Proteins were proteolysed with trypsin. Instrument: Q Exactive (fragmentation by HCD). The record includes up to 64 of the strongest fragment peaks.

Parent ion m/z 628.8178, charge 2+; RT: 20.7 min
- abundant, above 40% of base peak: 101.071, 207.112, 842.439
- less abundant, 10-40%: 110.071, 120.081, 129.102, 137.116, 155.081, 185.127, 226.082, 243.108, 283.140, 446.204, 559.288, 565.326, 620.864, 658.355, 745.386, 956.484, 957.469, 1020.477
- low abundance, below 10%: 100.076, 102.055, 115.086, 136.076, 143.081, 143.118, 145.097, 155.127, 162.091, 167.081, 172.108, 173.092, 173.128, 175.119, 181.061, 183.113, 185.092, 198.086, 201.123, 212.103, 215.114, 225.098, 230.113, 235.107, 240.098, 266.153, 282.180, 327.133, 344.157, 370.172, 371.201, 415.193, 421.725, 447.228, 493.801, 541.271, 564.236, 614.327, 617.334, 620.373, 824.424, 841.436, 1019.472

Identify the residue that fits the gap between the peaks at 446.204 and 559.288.
They sit 113.084 apart, and that matches leucine or isoleucine (L/I) (residue mass 113.084).

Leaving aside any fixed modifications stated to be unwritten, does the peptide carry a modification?
Yes; carbamidomethylation on C10 and a heavy SILAC label on R11.

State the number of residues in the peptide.
Peptide length = 11 residues.

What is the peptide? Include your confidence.
ATQNPSVLTC[Carbamidomethyl]R[Label:13C(6)15N(4)] (confidence 99%)

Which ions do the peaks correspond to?
  842.439 y7
  101.071 immonium Q
  559.288 y4
  956.484 y8
  155.081 b2-H2O
  185.127 y1
  283.140 b3-H2O
  446.204 y3
  745.386 y6
  658.355 y5
  173.092 b2
  145.097 a2
  824.424 y7-H2O
  421.725 y7^2+
  344.157 TQN internal
  415.193 b4

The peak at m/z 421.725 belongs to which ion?
m/z 421.725 is y7^2+: the last 7 residues (PSVLTCR), charge 2+.

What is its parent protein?
E3 ubiquitin-protein ligase MSL2 (MSL2, Q9HCI7), residues 467 to 477.

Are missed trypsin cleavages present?
None were missed.